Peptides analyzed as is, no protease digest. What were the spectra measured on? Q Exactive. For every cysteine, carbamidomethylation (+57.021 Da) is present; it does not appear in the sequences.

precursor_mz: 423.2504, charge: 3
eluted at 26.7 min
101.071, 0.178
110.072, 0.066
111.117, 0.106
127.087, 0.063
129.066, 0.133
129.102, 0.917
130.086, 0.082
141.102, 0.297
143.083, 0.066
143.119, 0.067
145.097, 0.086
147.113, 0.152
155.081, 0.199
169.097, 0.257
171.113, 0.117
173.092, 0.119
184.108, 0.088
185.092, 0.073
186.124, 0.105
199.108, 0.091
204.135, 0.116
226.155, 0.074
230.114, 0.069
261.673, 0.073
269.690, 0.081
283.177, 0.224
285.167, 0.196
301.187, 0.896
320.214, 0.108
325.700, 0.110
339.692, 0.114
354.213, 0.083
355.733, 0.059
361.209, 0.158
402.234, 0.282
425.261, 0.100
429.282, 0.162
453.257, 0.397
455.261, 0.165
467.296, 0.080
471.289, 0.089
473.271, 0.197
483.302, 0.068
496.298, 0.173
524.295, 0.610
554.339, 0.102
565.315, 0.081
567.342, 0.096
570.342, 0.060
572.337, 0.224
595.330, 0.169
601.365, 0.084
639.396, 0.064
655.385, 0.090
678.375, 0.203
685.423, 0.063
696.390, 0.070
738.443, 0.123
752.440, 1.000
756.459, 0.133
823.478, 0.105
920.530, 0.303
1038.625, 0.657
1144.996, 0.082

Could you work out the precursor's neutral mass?
The calculation (m/z − 1.00728) × 3 returns 1266.729 Da.

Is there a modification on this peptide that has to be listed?
No, none to report.

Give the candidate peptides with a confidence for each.
* GATPGKALVATPGK | almost certain, 99%

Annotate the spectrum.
{"147.11": "y1", "204.14": "y2", "301.19": "y3", "402.23": "y4", "473.27": "y5", "572.34": "y6", "685.42": "y7", "756.46": "y8", "471.29": "y10(2+)", "1038.63": "y11", "570.34": "y12(2+)", "129.07": "b2", "230.11": "b3", "129.10": "y1-H2O", "130.09": "y1-NH3", "186.12": "y2-H2O", "283.18": "y3-H2O", "455.26": "y5-H2O", "738.44": "y8-H2O", "565.32": "b7-H2O", "524.30": "b12-NH3(2+)", "101.07": "a2", "354.21": "int(PGKA)", "467.30": "int(PGKAL)"}
Probably co-isolated: RGAPAAATAPAPTAHKAK [z=4] - b3 285.17, b5 453.26, y4 483.30, y5 554.34, b7 595.33, y6 655.39, y7 752.44, y8 823.48, y9 920.53